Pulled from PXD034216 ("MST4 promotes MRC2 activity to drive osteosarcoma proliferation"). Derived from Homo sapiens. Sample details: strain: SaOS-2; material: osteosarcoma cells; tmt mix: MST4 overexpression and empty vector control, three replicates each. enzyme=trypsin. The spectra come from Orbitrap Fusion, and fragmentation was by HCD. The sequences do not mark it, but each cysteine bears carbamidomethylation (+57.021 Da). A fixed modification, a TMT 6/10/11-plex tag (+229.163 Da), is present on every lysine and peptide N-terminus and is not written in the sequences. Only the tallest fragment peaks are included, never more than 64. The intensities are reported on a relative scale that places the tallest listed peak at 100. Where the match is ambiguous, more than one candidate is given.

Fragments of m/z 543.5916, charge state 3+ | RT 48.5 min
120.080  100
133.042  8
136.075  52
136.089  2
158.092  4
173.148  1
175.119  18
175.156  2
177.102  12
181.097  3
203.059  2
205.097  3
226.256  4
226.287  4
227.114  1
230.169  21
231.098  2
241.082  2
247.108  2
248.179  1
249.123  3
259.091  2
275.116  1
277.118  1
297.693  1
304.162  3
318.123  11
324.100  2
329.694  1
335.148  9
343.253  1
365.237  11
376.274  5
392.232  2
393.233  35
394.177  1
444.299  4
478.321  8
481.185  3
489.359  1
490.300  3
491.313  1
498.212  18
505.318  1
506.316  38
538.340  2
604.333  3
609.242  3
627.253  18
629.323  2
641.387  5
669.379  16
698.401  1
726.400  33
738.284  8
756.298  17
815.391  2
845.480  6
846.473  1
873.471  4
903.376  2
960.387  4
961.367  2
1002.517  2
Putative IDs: {"YLYGFEEYCR": "99%"}
Molecular formula: C73[13C]4H106N15[15N]O21S; Monoisotopic mass: 1627.7544 Da; Mass error: -0.9 ppm; Share of listed intensity explained: 88%; Order taken from the database: none
Fragment annotation:
immonium F 120.080
immonium C(cam) 133.042
immonium Y 136.075
y1-NH3 158.092
y1 175.119
int(GF-CO) 177.102
int(GF) 205.097
whole tag 230.169
int(EE-CO) 231.098
int(EE-H2O) 241.082
int(FE-CO) 249.123
int(EE) 259.091
int(FE) 277.118
y2-NH3 318.123
int(YC) 324.100
y2 335.148
a1 365.237
b1 393.233
a2 478.321
y3-NH3 481.185
y3 498.212
b2 506.316
y4-H2O 609.242
y4 627.253
a3 641.387
b3 669.379
b4 726.400
y5-H2O 738.284
y5 756.298
a5 845.480
b5 873.471
y7 960.387
b6 1002.517